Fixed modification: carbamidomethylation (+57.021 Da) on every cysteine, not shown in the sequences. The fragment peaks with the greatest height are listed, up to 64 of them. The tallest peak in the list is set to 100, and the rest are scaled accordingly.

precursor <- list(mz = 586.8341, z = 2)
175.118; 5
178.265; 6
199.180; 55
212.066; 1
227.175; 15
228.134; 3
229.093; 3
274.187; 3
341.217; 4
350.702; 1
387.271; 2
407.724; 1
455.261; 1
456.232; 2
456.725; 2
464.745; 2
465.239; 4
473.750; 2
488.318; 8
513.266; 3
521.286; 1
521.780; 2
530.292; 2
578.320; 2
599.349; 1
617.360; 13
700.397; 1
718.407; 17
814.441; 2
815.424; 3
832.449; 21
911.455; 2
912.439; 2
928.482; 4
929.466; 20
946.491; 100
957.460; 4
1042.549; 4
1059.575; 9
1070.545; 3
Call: IINNTETLVR (almost certain)
PTMs: none
Molecular formula: C50H89N15O17
Calculated monoisotopic mass: 1171.6561 Da
Error: -2.1 ppm
Share of listed intensity explained: 93%
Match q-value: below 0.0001
Precursor neutral mass: 1171.654 Da
Residues whose order the peaks leave open: none
Assignments: 946.491 (y8), 199.180 (a2), 832.449 (y7), 929.466 (y8-NH3), 718.407 (y6), 227.175 (b2), 617.360 (y5), 1059.575 (y9), 488.318 (y4), 175.118 (y1), 341.217 (b3), 928.482 (y8-H2O), 465.239 (y8-NH3++), 1042.549 (y9-NH3), 229.093 (NN internal), 228.134 (IN internal), 274.187 (y2), 815.424 (y7-NH3), 387.271 (y3), 464.745 (y8-H2O++), 521.780 (y9-NH3++), 530.292 (y9++), 578.320 (p-NH3++), 473.750 (y8++), 814.441 (y7-H2O), 700.397 (y6-H2O), 407.724 (y7-H2O++), 521.286 (y9-H2O++), 350.702 (y6-H2O++), 599.349 (y5-H2O), 455.261 (b4)

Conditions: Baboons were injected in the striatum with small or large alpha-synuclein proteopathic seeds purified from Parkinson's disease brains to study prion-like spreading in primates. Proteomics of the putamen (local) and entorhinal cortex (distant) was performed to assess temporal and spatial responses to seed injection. Sample conditions: organism: Papio (baboon). Proteins were cut into peptides with trypsin. Fragmentation was carried out by HCD, with Orbitrap Fusion Lumos as the instrument.